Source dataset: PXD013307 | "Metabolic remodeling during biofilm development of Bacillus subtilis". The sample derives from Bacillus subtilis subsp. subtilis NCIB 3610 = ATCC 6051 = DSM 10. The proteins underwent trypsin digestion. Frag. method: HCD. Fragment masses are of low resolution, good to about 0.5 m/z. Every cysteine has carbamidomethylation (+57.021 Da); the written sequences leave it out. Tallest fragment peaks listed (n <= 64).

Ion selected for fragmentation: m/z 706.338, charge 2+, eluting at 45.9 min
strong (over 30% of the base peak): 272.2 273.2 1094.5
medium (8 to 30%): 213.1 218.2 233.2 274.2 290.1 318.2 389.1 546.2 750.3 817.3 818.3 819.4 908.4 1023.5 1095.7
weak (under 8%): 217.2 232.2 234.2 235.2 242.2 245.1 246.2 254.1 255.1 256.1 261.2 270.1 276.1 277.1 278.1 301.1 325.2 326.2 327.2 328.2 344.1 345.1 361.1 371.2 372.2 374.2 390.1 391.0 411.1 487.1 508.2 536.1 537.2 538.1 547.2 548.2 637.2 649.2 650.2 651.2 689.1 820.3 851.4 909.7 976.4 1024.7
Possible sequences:
- WMADGTLEYLGR | 0.50
- WMADGTIEYLGR | 0.50
Leucine and isoleucine cannot be told apart here.
Annotated peaks for the leading candidate: y2 at 232.2, a2 at 290.1, b2 at 318.2, y3-H2O at 327.2, y3 at 345.1, a3 at 361.1, b3-H2O at 371.2, b3 at 389.1, y4 at 508.2, y5 at 637.2, y6 at 750.3, y7 at 851.4, y8 at 908.4, y9 at 1023.5, y9 isotope at 1024.7, y10 at 1094.5, y10 isotope at 1095.7